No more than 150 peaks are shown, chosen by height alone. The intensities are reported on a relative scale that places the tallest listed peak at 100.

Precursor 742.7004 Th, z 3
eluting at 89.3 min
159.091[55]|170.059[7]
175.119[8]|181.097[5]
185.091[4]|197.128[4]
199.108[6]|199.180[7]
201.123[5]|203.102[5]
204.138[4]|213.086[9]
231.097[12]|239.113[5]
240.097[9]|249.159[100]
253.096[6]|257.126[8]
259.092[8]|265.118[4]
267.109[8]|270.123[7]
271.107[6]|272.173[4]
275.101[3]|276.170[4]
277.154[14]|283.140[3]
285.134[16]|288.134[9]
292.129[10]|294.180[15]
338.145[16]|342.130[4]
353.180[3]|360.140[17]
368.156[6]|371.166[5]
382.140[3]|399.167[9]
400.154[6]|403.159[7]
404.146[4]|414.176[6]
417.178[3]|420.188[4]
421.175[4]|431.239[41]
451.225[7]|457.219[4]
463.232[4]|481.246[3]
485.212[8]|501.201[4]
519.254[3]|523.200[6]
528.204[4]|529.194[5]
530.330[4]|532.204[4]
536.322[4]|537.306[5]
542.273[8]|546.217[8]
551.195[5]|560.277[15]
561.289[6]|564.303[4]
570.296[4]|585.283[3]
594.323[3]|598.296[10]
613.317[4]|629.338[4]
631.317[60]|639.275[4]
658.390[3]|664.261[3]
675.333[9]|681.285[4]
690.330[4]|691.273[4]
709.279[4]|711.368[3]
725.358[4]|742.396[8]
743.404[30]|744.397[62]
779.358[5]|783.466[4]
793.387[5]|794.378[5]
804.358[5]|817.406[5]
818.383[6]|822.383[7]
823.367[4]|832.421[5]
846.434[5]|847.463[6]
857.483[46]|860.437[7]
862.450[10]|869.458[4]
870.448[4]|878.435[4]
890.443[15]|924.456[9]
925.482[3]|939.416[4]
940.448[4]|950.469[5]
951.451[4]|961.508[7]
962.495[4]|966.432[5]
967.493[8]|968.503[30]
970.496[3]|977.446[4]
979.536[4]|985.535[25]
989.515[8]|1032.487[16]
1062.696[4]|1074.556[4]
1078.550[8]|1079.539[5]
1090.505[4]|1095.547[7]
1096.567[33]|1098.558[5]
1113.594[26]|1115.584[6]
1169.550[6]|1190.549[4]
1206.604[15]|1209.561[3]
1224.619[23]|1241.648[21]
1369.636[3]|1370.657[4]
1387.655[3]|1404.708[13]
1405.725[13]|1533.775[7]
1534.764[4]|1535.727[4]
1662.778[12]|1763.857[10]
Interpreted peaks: 294.180 y2 +FK, 431.239 y3 +H, 560.277 y4 +E, 631.317 y5 +A, 744.397 y6 +L, 857.483 y7 +L, 985.535 y8 +Q, 1113.594 y9 +Q, 1241.648 y10 +Q, 1404.708 y11 +Y, 1533.775 y12 +E, 1662.778 y13 +E, 1763.857 y14 +T, 277.154 b2 +YI, 463.232 b3 +W, 822.383 b6 +TEE, 276.170 y2-18, 542.273 y4-18, 613.317 y5-18, 968.503 y8-17, 1096.567 y9-17, 1224.619 y10-17, 804.358 b6-18, 249.159 a2, 203.102 int. TE-28, 213.086 int. TE-18, 231.097 int. TE, 239.113 int. EH-28, 257.126 int. QQ, 259.092 int. EE, 267.109 int. EH, 270.123 int. WT-18, 285.134 int. HF, 288.134 int. WT, 292.129 int. YQ, 338.145 int. AEH, 342.130 int. TEE-18, 360.140 int. TEE, 399.167 int. WTE-18, 414.176 int. EHF, 417.178 int. WTE, 420.188 int. YQQ, 451.225 int. LAEH, 485.212 int. AEHF, 523.200 int. TEEY, 546.217 int. WTEE, 159.091 immonium W
Call: YIWTEEYQQQLLAEHFK, probability 0.99
Calculated mass: 2225.0793 Da; Precursor error: +0.0 ppm; Intensity explained: 59%; Bonds covered: 14 of 16; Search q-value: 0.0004; Cleavage: one end was not made by the enzyme; Order not shown by the fragments: Y1-I2, F16-K17

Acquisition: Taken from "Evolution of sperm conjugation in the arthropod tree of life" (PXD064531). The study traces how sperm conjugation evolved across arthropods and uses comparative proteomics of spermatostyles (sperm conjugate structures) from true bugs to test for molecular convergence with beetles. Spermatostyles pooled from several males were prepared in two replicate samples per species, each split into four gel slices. Sample conditions: organism: Cuerna striata; material: spermatostyles (pooled from several males); extract: SDS-PAGE gel slice, in-gel tryptic digest; fraction: gel slice 2. The enzyme used for digestion was trypsin. Instrument | Orbitrap Fusion Lumos.